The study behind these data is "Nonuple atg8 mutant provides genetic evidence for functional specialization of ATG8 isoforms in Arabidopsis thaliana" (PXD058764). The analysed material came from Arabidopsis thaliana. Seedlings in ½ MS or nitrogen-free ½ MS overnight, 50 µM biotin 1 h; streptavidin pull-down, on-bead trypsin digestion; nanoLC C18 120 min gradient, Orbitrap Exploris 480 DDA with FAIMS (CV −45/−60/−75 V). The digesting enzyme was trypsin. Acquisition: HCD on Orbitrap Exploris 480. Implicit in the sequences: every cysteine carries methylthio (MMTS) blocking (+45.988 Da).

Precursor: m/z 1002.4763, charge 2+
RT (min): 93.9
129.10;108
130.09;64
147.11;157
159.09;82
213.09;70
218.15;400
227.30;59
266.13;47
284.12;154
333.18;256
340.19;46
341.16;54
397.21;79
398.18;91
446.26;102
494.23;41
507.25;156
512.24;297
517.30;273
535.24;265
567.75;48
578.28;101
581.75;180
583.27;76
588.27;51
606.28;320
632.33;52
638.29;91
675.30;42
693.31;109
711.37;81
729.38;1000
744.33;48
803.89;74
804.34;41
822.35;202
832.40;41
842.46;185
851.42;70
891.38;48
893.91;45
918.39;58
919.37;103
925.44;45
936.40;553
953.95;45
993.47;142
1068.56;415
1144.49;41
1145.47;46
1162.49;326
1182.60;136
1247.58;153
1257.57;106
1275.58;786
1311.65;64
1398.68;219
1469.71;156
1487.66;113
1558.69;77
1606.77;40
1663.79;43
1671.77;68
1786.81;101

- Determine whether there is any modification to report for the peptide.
  Modifications to report: none.

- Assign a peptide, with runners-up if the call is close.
  PGWGHASENPELPDALDAK [confident, 99%]

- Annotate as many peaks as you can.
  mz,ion
129.10,y1-18
130.09,y1-17
147.11,y1
159.09,imm. W
213.09,internal PD
218.15,y2
266.13,internal GHA
284.12,internal PDA
333.18,y3
340.19,internal PEL
341.16,b3
397.21,internal LPDA
398.18,b4
446.26,y4
507.25,a5
512.24,internal PDALD
517.30,y5
535.24,b5
578.28,a6
581.75,b11^2
583.27,internal PDALDA
588.27,b6-18
606.28,b6
632.33,y6
638.29,b12^2
675.30,b7-18
693.31,b7
711.37,y7-18
729.38,y7
744.33,b14^2
803.89,y15^2
804.34,b8-18
822.35,b8
832.40,y16^2
842.46,y8
893.91,b17^2
918.39,b9-18
919.37,b9-17
925.44,y17^2
936.40,b9
953.95,y18^2
993.47,p-18^2
1068.56,y10
1144.49,b11-18
1145.47,b11-17
1162.49,b11
1182.60,y11
1247.58,a12
1257.57,b12-18
1275.58,b12
1311.65,y12
1398.68,y13
1469.71,y14
1487.66,b14
1558.69,b15
1606.77,y15
1663.79,y16
1671.77,b16
1786.81,b17

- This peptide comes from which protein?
  Acetyl-CoA carboxylase 1 (ACC1, Q38970), residues 126 to 144 (shared; other genes: 3).

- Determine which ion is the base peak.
  At m/z 729.38: y7, corresponding to the last 7 residues (PDALDAK), charge 1+.